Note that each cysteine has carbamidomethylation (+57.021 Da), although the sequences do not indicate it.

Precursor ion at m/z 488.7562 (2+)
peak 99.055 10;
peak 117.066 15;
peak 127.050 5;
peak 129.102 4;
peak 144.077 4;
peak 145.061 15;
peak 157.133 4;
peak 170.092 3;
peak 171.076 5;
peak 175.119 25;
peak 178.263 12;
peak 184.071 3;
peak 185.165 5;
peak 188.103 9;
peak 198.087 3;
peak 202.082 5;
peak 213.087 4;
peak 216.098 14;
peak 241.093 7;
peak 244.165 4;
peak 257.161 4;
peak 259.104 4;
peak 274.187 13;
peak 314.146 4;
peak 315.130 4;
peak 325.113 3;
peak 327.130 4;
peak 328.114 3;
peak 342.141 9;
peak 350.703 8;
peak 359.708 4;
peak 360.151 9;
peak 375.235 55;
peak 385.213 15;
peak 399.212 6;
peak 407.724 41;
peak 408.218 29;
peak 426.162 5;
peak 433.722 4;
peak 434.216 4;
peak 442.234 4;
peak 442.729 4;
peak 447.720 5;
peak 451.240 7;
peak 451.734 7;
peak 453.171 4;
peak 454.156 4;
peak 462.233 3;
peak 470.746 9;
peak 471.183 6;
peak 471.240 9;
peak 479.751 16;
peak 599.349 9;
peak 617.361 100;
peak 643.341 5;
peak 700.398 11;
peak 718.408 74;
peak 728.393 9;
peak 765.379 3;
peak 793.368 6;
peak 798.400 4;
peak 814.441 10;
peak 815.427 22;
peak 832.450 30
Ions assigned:
175.119	y1 +R
274.187	y2 +V
375.235	y3 +T
617.361	y5 +EL
718.408	y6 +T
359.708	y6^2+
832.450	y7 +N
145.061	b2 +GS
259.104	b3 +N
360.151	b4 +T
257.161	y2-NH3
599.349	y5-H2O
700.398	y6-H2O
350.703	y6-H2O^2+
814.441	y7-H2O
815.427	y7-NH3
407.724	y7-H2O^2+
408.218	y7-NH3^2+
451.240	y8-H2O^2+
451.734	y8-NH3^2+
127.050	b2-H2O
241.093	b3-H2O
342.141	b4-H2O
471.183	b5-H2O
117.066	a2
479.751	p-H2O^2+
184.071	int SN-H2O
188.103	int NT-CO
198.087	int NT-H2O
202.082	int SN
216.098	int NT
Rank 1: GSNTELTVR (confidence 0.99)
Modified residues: none | Molecular formula: C39H69N13O16 | Calculated mass: 975.4985 Da | Matched intensity: 76% | Bond coverage: 6 of 8 | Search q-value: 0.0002 | Protein match: Neural cell adhesion molecule 2 (NCAM2, A0A096NAB5) | Measured neutral mass: 975.498 Da

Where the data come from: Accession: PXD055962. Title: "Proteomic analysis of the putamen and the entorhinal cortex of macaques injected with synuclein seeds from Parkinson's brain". The sample: organism: Papio (baboon). Digestion: trypsin. Fragmentation: HCD; instrument: Orbitrap Fusion Lumos.